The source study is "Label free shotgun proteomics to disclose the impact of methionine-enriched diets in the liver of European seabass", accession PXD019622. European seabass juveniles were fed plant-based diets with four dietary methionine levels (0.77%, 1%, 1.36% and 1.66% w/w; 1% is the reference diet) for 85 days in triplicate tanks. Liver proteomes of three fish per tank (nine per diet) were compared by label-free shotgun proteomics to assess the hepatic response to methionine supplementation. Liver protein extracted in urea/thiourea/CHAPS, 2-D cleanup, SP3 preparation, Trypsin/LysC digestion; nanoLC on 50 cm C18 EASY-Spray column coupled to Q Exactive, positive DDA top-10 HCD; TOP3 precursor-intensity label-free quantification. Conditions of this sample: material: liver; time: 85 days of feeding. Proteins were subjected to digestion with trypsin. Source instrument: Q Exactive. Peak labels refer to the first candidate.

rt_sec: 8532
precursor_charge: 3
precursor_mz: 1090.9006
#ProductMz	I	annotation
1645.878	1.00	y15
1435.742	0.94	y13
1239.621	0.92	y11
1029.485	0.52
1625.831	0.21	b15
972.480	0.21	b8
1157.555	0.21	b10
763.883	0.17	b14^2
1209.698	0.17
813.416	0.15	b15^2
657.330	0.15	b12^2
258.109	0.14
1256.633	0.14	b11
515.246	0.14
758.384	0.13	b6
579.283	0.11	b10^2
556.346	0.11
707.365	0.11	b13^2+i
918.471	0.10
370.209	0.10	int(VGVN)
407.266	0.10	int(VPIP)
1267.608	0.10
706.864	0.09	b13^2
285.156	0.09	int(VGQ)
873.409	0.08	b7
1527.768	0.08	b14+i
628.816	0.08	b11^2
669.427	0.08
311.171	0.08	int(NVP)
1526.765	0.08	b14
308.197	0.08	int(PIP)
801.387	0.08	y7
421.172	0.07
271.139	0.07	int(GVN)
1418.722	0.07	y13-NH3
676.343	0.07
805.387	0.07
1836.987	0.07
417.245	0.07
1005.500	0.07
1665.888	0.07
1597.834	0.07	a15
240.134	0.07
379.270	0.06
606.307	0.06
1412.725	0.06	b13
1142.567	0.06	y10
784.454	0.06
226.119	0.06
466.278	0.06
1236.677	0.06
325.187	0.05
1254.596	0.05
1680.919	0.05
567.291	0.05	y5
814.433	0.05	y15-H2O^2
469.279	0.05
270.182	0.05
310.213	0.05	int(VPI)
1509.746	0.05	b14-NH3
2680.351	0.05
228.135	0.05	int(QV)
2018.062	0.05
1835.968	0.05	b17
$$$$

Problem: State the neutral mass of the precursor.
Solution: Applying (m/z − 1.00728) × 3 yields 3269.680 Da.

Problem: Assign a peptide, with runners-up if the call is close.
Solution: KYTHEVDVGQVGVNVPIPVPLPMFSFTGSR 99%
Probably mixed in: DAAYLAELETLDNGKPYAVSYTVDLPNVVK/3 at m/z 1090.23, with b3 (258.109), b4 (421.172), y5 (556.346), y6 (669.427), y7 (784.454)